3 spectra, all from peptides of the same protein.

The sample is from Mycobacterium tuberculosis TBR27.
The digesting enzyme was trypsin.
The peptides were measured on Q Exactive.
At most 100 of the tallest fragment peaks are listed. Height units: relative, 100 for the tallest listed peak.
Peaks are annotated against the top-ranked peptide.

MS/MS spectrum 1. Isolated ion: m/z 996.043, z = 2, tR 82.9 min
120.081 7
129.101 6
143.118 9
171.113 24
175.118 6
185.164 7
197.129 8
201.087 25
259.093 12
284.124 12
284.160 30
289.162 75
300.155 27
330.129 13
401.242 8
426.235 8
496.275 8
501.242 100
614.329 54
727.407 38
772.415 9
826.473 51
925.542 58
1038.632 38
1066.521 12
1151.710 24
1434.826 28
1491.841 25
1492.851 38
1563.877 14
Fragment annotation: 175.12 [y1 +R]; 289.16 [y3 +GG]; 501.24 [y5 +PD]; 614.33 [y6 +L]; 727.41 [y7 +L]; 826.47 [y8 +V]; 925.54 [y9 +V]; 1038.63 [y10 +I]; 1151.71 [y11 +L]; 1434.83 [y14 +PDA]; 1491.84 [y15 +G]; 171.11 [b2 +VA]; 300.16 [b3 +E]; 1066.52 [b11]; 143.12 [a2]; 201.09 [internal AE]; 259.09 [internal EE]; 284.12 [internal PDA]; 330.13 [internal AEE]; 1492.85 [y15 iso1]
Ranked matches:
- VAEEAGPDALIVVLLPDGGR - 0.99

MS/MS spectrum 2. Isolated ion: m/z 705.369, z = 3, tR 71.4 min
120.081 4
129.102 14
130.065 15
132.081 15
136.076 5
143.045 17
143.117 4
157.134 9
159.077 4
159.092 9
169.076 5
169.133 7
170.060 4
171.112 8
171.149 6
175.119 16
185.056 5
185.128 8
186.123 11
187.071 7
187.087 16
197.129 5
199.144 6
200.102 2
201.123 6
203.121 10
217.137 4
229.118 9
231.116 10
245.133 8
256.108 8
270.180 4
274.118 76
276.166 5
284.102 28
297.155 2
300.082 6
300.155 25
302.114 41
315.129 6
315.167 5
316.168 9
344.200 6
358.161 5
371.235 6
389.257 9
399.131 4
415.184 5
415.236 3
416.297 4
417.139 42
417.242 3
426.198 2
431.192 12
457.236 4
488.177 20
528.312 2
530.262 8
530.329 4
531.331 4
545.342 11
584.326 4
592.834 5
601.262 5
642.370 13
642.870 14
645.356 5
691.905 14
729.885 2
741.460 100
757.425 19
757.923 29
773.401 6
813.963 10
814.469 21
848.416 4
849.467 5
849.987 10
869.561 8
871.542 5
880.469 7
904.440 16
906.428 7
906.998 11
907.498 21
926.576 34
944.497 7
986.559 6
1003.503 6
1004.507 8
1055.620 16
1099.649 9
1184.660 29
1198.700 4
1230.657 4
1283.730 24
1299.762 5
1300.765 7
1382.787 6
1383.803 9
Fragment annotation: 175.12 [y1 +R]; 276.17 [y2 +T]; 545.34 [y5 +GVI]; 741.46 [y7 +PV]; 371.24 [y7++]; 869.56 [y8 +K]; 926.58 [y9 +G]; 1055.62 [y10 +E]; 528.31 [y10++]; 1184.66 [y11 +E]; 592.83 [y11++]; 1283.73 [y12 +V]; 642.37 [y12++]; 1382.79 [y13 +V]; 691.91 [y13++]; 757.43 [y14++ +M]; 813.96 [y15++ +L]; 907.00 [y17++ +DA]; 302.11 [b2 +DW]; 417.14 [b3 +D]; 488.18 [b4 +A]; 601.26 [b5 +L]; 186.12 [y3-H2O++]; 584.33 [y11-NH3++]; 284.10 [b2-H2O]; 399.13 [b3-H2O]; 274.12 [a2]; 157.13 [internal AL-CO]; 159.08 [internal DA-CO]; 169.13 [internal PV-CO]; 171.15 [internal VV-CO]; 185.13 [internal AL]; 187.07 [internal DA]; 197.13 [internal PV]; 199.14 [internal VV]; 201.12 [internal VE-CO]; 203.12 [internal MV-CO]; 217.14 [internal LM-CO]; 229.12 [internal VE]; 231.12 [internal MV]; 245.13 [internal LM]; 297.16 [internal EGK-H2O]; 300.16 [internal DAL]; 315.17 [internal EGK]; 316.17 [internal ALM]; 344.20 [internal LMV]; 358.16 [internal VEE]; 415.18 [internal VEEG]; 415.24 [internal ALMV]; 431.19 [internal DALM]; 457.24 [internal VVEE]; 159.09 [immonium W]; 642.87 [y12++ iso1]; 757.92 [y14++ iso1]; 907.50 [y17++ iso1]; 1383.80 [y13 iso1]
Ranked matches:
- DWDALMVVEEGKPVGVITR - 0.99
Likely interfering peptide: VAVFAVGEKADAAVAAGADVVGSDDLIER, 4+, precursor 704.62. Ions: 171.11 [b2]; 270.18 [b3]; 417.24 [y3]; 530.33 [y4]; 645.36 [y5]; 904.44 [y8]; 1003.50 [y9]

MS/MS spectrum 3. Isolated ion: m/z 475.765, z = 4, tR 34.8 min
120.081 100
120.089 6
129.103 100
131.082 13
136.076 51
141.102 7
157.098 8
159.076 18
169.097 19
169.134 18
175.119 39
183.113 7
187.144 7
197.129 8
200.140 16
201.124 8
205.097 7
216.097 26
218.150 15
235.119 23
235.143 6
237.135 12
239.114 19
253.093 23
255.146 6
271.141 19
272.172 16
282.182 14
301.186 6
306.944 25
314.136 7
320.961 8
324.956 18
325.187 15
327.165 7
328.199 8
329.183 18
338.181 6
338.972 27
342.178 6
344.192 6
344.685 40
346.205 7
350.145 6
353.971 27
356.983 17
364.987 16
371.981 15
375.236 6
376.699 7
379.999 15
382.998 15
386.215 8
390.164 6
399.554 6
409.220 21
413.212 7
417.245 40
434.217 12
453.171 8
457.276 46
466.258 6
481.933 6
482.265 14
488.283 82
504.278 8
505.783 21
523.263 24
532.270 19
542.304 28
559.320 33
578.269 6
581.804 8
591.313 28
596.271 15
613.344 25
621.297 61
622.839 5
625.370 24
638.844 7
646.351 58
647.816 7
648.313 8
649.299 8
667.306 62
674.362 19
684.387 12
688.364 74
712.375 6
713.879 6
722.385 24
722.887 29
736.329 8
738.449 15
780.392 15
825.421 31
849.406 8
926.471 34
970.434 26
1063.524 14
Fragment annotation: 175.12 [y1 +R]; 375.24 [y3 +TV]; 504.28 [y4 +E]; 591.31 [y5 +S]; 688.36 [y6 +P]; 344.69 [y6++]; 825.42 [y7 +H]; 413.21 [y7++]; 926.47 [y8 +T]; 1063.52 [y9 +H]; 532.27 [y9++]; 581.80 [y10++ +V]; 722.39 [y13++ +PAL]; 481.93 [y13+++]; 344.19 [b4]; 457.28 [b5 +L]; 625.37 [b7 +PA]; 738.45 [b8 +L]; 466.26 [b14+++]; 523.26 [y9-H2O++]; 713.88 [y13-NH3++]; 255.15 [b3-H2O]; 327.17 [b4-NH3]; 216.10 [internal SGA]; 282.18 [internal ALP]; 314.14 [internal PSE]; 329.18 [internal SGAL]; 338.18 [internal VHT]; 722.89 [y13++ iso1]
Ranked matches:
- KSGALPALVHTHPSETVR - 0.99
Likely interfering peptide: FGVTAKPVQPHDPDYAR, 4+, precursor 475.24. Ions: 205.10 [b2]; 409.22 [y3]; 621.30 [y5]; 736.33 [y6]; 970.43 [y8]

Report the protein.
Probable cystathionine beta-synthase Rv1077 (cbs, P9WP51).

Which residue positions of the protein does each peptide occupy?
VAEEAGPDALIVVLLPDGGR (280-299), KSGALPALVHTHPSETVR (337-354), DWDALMVVEEGKPVGVITR (432-450).

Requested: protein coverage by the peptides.
The peptides include 57 of the 464 residues of the protein (12%).